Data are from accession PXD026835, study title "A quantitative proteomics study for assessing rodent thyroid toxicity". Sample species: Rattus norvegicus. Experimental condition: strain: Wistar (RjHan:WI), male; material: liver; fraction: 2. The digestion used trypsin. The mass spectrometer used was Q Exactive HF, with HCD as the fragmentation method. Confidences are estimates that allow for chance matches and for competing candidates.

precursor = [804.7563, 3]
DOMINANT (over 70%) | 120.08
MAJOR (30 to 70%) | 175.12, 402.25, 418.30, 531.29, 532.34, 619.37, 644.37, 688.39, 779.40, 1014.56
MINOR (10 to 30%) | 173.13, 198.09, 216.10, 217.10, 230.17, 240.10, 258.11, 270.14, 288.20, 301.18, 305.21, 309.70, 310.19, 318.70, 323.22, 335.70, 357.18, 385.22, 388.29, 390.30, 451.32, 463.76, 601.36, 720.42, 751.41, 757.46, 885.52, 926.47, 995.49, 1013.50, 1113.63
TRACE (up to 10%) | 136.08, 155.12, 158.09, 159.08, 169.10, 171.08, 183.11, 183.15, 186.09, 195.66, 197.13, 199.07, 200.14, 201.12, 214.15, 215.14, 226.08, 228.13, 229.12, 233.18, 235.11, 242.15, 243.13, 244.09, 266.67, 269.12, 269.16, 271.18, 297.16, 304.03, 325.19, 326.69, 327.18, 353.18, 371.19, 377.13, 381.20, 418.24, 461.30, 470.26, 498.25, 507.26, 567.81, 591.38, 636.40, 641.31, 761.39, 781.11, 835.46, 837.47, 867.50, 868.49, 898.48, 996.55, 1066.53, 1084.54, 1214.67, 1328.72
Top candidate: [+304.2071]-INSC[+57.0215]FSANTVEQILENLR
Match probability: 0.99
Mods: a TMTpro tag on the N-terminus and carbamidomethylation on C4; Bonds covered: 17 of 17; Organism: Rattus norvegicus; Precursor neutral mass: 2411.247 Da; Order not fixed by the main ion series: none
Matched peaks:
  175.12 y1
  288.20 y2
  402.25 y3
  531.29 y4
  644.37 y5
  757.46 y6
  885.52 y7
  1014.56 y8
  1113.63 y9
  1214.67 y10
  1328.72 y11
  418.30 b1
  532.34 b2
  619.37 b3
  779.40 b4
  926.47 b5
  1013.50 b6
  1084.54 b7
  158.09 y1-NH3
  271.18 y2-NH3
  385.22 y3-NH3
  867.50 y7-H2O
  868.49 y7-NH3
  996.55 y8-H2O
  601.36 b3-H2O
  761.39 b4-H2O
  995.49 b6-H2O
  1066.53 b7-H2O
  390.30 a1
  591.38 a3
  751.41 a4
  898.48 a5
  159.08 internal SA
  173.13 internal TV-CO
  183.11 internal TV-H2O
  186.09 internal AN
  198.09 internal NT-H2O
  200.14 internal NL-CO
  201.12 internal TV
  214.15 internal QI-CO
  215.14 internal LE-CO
  216.10 internal NT
  217.10 internal FS-H2O
  226.08 internal EN-H2O
  228.13 internal NL
  229.12 internal VE
  235.11 internal FS
  240.10 internal EQ-H2O
  242.15 internal QI
  243.13 internal LE
  244.09 internal EN
  258.11 internal EQ
  353.18 internal EQI-H2O
  357.18 internal VEQ
  371.19 internal EQI
  470.26 internal VEQI
  120.08 imm(F)
  305.21 whole tag